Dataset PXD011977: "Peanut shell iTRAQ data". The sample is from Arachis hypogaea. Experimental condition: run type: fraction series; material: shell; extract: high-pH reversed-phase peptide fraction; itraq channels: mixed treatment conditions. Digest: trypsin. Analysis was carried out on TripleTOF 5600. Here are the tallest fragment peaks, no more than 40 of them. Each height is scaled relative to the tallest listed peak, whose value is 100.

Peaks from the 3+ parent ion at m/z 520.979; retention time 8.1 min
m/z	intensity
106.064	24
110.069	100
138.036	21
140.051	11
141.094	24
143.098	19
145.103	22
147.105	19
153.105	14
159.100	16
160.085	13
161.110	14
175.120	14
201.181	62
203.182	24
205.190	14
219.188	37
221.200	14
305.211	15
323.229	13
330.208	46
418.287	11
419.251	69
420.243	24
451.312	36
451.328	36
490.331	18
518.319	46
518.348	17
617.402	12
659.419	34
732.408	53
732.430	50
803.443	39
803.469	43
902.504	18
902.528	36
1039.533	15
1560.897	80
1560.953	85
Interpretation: [iTRAQ8plex]-NVVDAVHAK[iTRAQ8plex]
ID confidence: 0.99
Lower-ranked matches: none found
PTMs: an iTRAQ 8-plex tag on the N-terminus and an iTRAQ 8-plex tag on K9
Molecular formula: C55[13C]14H117N19[15N]2O19
Monoisotopic mass: 1559.9245 Da
Bonds covered: 7 of 8
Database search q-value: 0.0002
Organism: Arachis hypogaea
Observed mass: 1559.915 Da
Annotated peaks: 451.31 (y1 +K[iTRAQ8plex]); 659.42 (y3 +HA); 330.21 (y3^2+); 419.25 (b1 +[iTRAQ8plex]-N); 518.32 (b2 +V); 617.40 (b3 +V); 732.43 (b4 +D); 803.47 (b5 +A); 902.53 (b6 +V); 490.33 (a2); 110.07 (immonium H); 305.21 (cleaved tag)